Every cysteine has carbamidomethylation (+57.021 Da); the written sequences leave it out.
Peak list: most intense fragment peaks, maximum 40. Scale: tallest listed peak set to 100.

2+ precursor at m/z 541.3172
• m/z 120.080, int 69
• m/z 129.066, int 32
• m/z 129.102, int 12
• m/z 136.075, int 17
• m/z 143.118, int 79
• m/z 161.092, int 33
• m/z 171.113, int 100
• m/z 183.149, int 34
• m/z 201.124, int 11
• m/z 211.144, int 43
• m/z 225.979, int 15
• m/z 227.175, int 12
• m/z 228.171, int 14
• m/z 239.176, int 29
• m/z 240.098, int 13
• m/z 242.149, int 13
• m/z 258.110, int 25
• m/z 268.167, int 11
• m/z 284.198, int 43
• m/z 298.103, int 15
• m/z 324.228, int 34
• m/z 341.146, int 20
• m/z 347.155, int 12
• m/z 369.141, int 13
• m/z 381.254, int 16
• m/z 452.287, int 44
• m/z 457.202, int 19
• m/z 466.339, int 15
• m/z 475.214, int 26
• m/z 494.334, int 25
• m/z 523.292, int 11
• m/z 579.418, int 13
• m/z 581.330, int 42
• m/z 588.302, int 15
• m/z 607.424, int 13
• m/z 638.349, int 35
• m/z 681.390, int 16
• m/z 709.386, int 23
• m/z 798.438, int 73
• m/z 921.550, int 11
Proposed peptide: GLLPLLQEGAA - 99%
PTMs: none | Intensity explained: 74% | Bonds covered: 7 of 10 | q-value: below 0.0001 | Residues the ladder does not order: G1-L2, E8-G9
Peak labels: 161.092: y2 | 347.155: y4 | 475.214: y5 | 588.302: y6 | 798.438: y8 | 171.113: b2 | 284.198: b3 | 381.254: b4 | 494.334: b5 | 607.424: b6 | 921.550: b9 | 457.202: y5-H2O | 143.118: a2 | 466.339: a5 | 129.066: internal GA | 183.149: internal LP-CO | 211.144: internal LP | 227.175: internal LL | 240.098: internal QE-H2O | 242.149: internal LQ | 258.110: internal QE | 324.228: internal LLP | 452.287: internal PLLQ | 581.330: internal PLLQE | 638.349: internal PLLQEG

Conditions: Origin (species): Scophthalmus maximus. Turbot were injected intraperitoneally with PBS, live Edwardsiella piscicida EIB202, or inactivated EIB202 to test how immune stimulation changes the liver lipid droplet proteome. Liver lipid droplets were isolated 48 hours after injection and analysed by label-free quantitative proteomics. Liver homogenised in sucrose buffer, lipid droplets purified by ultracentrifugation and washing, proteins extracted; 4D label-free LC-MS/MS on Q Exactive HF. The sample: material: liver lipid droplets; time: 48 hours post-injection; treatment: PBS injection (control). Enzyme used for proteolysis: trypsin. MS/MS on Q Exactive HF, fragmentation by HCD.